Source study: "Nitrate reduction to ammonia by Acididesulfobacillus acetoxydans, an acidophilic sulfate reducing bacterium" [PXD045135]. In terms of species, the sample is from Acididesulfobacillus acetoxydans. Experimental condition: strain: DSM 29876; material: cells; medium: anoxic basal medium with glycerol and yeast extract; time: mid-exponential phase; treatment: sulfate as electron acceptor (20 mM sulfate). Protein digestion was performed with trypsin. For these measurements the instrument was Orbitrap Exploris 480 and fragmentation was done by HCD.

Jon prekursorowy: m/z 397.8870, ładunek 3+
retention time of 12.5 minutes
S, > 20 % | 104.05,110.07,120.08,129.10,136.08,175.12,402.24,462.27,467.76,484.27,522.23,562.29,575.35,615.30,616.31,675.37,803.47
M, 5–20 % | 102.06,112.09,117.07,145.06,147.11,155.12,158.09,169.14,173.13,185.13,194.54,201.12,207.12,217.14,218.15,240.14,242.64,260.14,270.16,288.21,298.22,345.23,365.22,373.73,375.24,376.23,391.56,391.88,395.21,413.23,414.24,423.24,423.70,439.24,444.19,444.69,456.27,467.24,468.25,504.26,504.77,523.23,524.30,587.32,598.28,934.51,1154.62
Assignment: GSIMKLGEASAK (confidence 0.99)
Chemical formula: C50H90N14O17S
Calculated monoisotopic mass: 1190.6329 Da
Backbone bonds with an ion: 7 of 11
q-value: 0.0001
Protein: Protein RecA (recA, A0A8S0WQA3)
Taxon: Acididesulfobacillus acetoxydans
Neutral mass: 1190.639 Da
Order not fixed by the main ion series: G1-S2, G7-S10
Peaks accounted for:
y1 147.11
y2 218.15
y6 562.29
y7 675.37
y8 803.47
y8^2+ 402.24
y9 934.51
y9^2+ 467.76
y10^2+ 524.30
b2 145.06
y1-18 129.10
y2-17 201.12
b3-18 240.14
a2 117.07
prec-18^3+ 391.88
E immonium 102.06
M immonium 104.05